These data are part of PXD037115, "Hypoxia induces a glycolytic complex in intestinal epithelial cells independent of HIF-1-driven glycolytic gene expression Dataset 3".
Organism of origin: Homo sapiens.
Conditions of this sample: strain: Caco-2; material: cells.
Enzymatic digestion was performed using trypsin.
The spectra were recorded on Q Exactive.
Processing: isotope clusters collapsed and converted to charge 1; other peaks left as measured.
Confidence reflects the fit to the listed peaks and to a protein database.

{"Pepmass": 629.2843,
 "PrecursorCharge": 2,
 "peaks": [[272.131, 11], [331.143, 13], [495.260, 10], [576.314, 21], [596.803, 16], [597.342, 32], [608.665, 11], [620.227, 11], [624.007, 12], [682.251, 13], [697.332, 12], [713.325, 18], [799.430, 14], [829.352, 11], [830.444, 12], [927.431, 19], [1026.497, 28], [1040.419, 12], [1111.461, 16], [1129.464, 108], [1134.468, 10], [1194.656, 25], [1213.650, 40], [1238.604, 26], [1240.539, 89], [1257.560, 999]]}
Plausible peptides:
* C[+57.0215]AVVDVPFGGAK plus a calcium ion in place of two protons (+37.947 Da), site not determined: tentative
Precursor neutral mass: 1256.554 Da
Fragment annotation:
mz,ion
331.14,b3
576.31,y6
682.25,b6
927.43,y9
1026.50,y10
1040.42,b10
1111.46,b11
1257.56,p